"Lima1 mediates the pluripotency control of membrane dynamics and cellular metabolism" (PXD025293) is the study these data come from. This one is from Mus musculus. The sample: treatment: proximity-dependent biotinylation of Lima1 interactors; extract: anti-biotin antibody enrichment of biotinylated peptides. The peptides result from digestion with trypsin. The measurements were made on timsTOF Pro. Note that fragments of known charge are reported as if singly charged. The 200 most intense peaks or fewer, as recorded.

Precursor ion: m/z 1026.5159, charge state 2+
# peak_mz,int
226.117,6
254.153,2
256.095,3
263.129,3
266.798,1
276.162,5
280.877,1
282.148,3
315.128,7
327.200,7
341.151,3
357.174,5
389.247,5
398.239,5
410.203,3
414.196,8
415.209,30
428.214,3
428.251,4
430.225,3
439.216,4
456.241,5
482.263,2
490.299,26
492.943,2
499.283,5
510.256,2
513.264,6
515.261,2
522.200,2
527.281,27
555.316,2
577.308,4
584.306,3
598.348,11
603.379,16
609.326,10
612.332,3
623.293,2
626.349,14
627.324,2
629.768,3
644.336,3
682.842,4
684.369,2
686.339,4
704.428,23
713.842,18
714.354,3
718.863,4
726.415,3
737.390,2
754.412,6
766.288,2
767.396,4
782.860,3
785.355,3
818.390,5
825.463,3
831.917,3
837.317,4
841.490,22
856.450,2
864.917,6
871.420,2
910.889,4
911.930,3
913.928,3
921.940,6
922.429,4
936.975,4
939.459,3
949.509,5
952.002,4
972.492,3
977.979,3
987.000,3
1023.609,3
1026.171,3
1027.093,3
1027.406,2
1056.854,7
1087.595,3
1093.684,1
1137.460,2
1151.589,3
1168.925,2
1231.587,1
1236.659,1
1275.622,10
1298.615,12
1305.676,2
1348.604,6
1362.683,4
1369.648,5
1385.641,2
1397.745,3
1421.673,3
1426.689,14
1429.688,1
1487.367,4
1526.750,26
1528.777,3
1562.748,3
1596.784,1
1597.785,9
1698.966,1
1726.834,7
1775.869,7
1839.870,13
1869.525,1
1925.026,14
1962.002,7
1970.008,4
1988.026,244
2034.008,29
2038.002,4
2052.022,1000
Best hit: VLNEAVGAM(ox)M(ox)YHTITLTR
Posterior probability: 90%
Alternatives: -
Modifications: oxidation on M9 and oxidation on M10 | Chemical formula: C88H146N24O28S2 | Monoisotopic mass: 2051.0180 Da | Mass error: -0.4 ppm | Intensity explained: 67% | Backbone bonds with an ion: 15 of 17 | Taxon: Mus musculus
Labelled peaks: 276.162 = y(2); 327.200 = b(3); 389.247 = y(3); 428.251 = a(4); 439.216 = b(4)-NH3; 456.241 = b(4); 490.299 = y(4); 499.283 = a(5); 510.256 = b(5)-NH3; 527.281 = b(5); 603.379 = y(5); 609.326 = b(6)-NH3; 626.349 = b(6); 704.428 = y(6); 713.842 = y(12)^2+; 726.415 = a(8); 737.390 = b(8)-NH3; 754.412 = b(8); 841.490 = y(7); 911.930 = y(16)-NH3^2+; 939.459 = b(17)^2+; 1151.589 = y(9); 1298.615 = y(10); 1348.604 = b(12); 1362.683 = y(12)-CH4SO; 1369.648 = y(11); 1385.641 = b(13)-CH4SO; 1426.689 = y(12); 1562.748 = b(14); 1596.784 = y(14); 1775.869 = y(16)-CH4SO; 1839.870 = y(16); 2052.022 = prec